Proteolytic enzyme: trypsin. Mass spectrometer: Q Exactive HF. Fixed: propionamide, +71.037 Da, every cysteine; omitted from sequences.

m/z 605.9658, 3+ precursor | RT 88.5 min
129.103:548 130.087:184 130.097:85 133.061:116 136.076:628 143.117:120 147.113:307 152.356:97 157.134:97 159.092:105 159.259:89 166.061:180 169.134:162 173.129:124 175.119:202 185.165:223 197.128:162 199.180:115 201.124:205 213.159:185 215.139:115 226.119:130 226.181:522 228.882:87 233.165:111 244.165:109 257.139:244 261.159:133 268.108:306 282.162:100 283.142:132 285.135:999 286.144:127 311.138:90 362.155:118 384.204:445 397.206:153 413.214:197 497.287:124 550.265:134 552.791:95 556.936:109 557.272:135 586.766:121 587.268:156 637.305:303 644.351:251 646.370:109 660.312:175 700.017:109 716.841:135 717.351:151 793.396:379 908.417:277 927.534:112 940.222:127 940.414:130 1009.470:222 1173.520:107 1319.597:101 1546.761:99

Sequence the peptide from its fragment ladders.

The precursor's neutral mass is 1814.876 Da, given m/z 605.9658 and charge 3+.

Series: y; read from: C-terminus; start: water plus a proton (19.018):
y1 147.113: +128.095 = K
y3 413.214: +266.101 = a gap that may be E + H (this step gives no order)
y4 550.265: +137.051 = H
y5 637.305: +87.040 = S
y(n) 793.396: +156.091 = a gap that may be R, or G + V (this step gives no order)
y(n) 908.417: +115.021 = D
y(n) 1009.470: +101.053 = T
y(n) 1319.597: +310.127 = a gap that may be F + Y (this step gives no order)
From the final y ion to the whole peptide (MH+): 496.29 = unidentified residues

Starting from a proton (1.007), the b series reads from the N-terminus:
b2 285.135: +284.128 = a gap that may be F + H (this step gives no order)
b3 384.204: +99.069 = V
b4 497.287: +113.083 = L/I
b5 644.351: +147.064 = F

b 644.351 plus y 1009.470 differs from the neutral mass plus two protons by 163.07 = Y

The steps fix [gap 284.128]VLFYTD[gap 156.091]SH[gap 266.101]K, where a mass stands for residues that they leave open. L stands for leucine or isoleucine, which have the same mass.

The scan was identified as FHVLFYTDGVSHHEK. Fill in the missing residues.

284.128 = FH (calculated 284.127)
156.091 = GV (calculated 156.090)
266.101 = HE (calculated 266.102)
Total: 1814.874 Da calculated, 1814.876 Da from the precursor.

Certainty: 0.99
Labelled peaks: y(1)-H2O = 129.103; y(1)-NH3 = 130.087; imm(Y) = 136.076; y(1) = 147.113; internal-VL-CO = 185.165; internal-VL = 213.159; internal-LF-CO = 233.165; a(2) = 257.139; internal-LF = 261.159; internal-FY-CO = 283.142; b(2) = 285.135; internal-FY = 311.138; internal-SHH = 362.155; b(3) = 384.204; y(7)++ = 397.206; y(3) = 413.214; b(4) = 497.287; y(4) = 550.265; y(10)++ = 586.766; y(10)++ isotope = 587.268; y(5) = 637.305; b(5) = 644.351; y(11)++ = 660.312; y(12)++ = 716.841; y(7) = 793.396; y(8) = 908.417; y(9) = 1009.470; y(11) = 1319.597